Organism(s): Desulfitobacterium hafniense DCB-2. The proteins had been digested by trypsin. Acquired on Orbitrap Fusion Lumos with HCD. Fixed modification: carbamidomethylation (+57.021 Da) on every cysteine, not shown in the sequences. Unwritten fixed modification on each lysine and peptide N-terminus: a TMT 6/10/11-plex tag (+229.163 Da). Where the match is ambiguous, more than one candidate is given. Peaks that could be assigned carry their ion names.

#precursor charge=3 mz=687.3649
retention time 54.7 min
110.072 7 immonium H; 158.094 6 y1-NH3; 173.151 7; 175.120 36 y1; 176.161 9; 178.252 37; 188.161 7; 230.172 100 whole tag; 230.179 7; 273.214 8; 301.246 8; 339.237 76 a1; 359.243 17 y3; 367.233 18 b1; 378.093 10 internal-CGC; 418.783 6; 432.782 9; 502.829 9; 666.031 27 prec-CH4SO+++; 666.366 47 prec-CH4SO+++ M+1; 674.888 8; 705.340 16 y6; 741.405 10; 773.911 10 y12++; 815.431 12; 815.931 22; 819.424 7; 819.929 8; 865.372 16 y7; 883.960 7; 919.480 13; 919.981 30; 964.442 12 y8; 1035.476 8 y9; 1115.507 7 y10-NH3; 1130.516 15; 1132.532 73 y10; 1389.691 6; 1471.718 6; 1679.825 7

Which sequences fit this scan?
{"HM(+15.99)GKPAVCGCEALR": 0.99}

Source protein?
Pyruvate, phosphate dikinase (Dhaf_4251, B8FUI7), residues 460 to 473.